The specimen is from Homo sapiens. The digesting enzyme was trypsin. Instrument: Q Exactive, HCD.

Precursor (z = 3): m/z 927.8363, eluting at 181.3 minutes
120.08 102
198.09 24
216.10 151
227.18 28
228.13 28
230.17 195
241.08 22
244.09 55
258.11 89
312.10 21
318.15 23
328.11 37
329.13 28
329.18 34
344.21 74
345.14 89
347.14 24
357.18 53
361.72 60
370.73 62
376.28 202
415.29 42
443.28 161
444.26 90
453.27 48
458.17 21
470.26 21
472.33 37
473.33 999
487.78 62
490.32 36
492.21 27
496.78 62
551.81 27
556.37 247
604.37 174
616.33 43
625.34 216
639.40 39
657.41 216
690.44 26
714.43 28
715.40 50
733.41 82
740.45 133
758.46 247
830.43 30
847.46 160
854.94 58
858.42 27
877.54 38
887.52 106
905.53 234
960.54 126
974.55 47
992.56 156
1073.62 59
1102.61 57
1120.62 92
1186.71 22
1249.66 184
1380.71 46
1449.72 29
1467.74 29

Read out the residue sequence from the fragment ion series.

Precursor neutral mass is 2780.487 Da (m/z 927.8363, charge state 3+).

Here is the y series, read from the C-terminus and starting from water plus a proton (19.018):
y1 376.28: +357.26 = K(+229.16)
y2 473.33: +97.05 = P
y3 604.37: +131.04 = M
y4 733.41: +129.04 = E
y5 847.46: +114.05 = N
y6 960.54: +113.08 = L/I
y7 1073.62: +113.08 = L/I
y8 1186.71: +113.09 = L/I
From the last y ion to the whole peptide (MH+): 1594.78 = a gap, not read here

For the b series, read from the N-terminus and start from a proton (1.007):
b1 344.21: +343.20 = N with the terminal +229.16
b2 443.28: +99.07 = V
b3 556.37: +113.09 = L/I
b4 657.41: +101.04 = T
b5 758.46: +101.05 = T
b6 905.53: +147.07 = F
b7 992.56: +87.03 = S
b8 1120.62: +128.06 = Q
b9 1249.66: +129.04 = E
b10 1380.71: +131.05 = M
b11 1467.74: +87.03 = S

b 1467.74 plus y 1186.71 differs from the neutral mass plus two protons by 128.05 = Q

The peptide in the match is (+229.16)-NVLTTFSQEMSQLILNEMPK(+229.16), at 2780.486 Da by calculation. The mass differences alone cannot distinguish L from I.

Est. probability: 0.99
Labelled peaks:
Imm-F	120.08
internal SQ-H2O	198.09
internal SQ	216.10
internal LI	227.18
internal LN	228.13
intact tag	230.17
internal NE	244.09
internal QE	258.11
internal MSQ-H2O	329.13
internal SQL	329.18
b1+	344.21
internal SQE	345.14
internal MSQ	347.14
internal LNE	357.18
y1+	376.28
a2+	415.29
b2+	443.28
internal ILNE	470.26
y2+	473.33
internal FSQE	492.21
b3+	556.37
y3+	604.37
b4-H2O+	639.40
b4+	657.41
y4-H2O+	715.40
y4+	733.41
b5-H2O+	740.45
b5+	758.46
y5-NH3+	830.43
y5+	847.46
a6+	877.54
b6-H2O+	887.52
b6+	905.53
y6+	960.54
b7-H2O+	974.55
b7+	992.56
y7+	1073.62
b8-H2O+	1102.61
b8+	1120.62
y8+	1186.71
b9+	1249.66
b10+	1380.71
b11-H2O+	1449.72
b11+	1467.74